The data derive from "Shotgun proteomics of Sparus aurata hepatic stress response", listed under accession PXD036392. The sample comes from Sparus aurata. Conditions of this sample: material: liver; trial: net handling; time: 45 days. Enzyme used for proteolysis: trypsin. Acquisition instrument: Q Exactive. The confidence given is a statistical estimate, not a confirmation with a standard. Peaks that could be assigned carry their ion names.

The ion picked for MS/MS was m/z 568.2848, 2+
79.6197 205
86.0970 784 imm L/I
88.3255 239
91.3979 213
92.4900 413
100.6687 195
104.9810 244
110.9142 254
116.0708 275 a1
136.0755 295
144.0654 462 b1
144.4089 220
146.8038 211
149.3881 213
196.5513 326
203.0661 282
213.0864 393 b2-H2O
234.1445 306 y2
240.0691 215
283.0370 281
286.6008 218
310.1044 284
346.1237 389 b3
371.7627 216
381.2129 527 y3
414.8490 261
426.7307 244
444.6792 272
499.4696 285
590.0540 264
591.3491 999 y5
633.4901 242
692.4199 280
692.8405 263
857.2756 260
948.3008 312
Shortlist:
- [+42.0106]-TSDAQPIFSK: 0.99
Theoretical neutral mass: 1134.5557 Da | Precursor mass error: -0.6 ppm | Share of listed intensity explained: 36% | Source protein: guanidinoacetate N-methyltransferase (GAMT, A0A671VCU1) | Location: 2-11 | Measured neutral mass: 1134.555 Da | Order not shown by the fragments: S2-D3, A4-Q5, P6-I7, S9-K10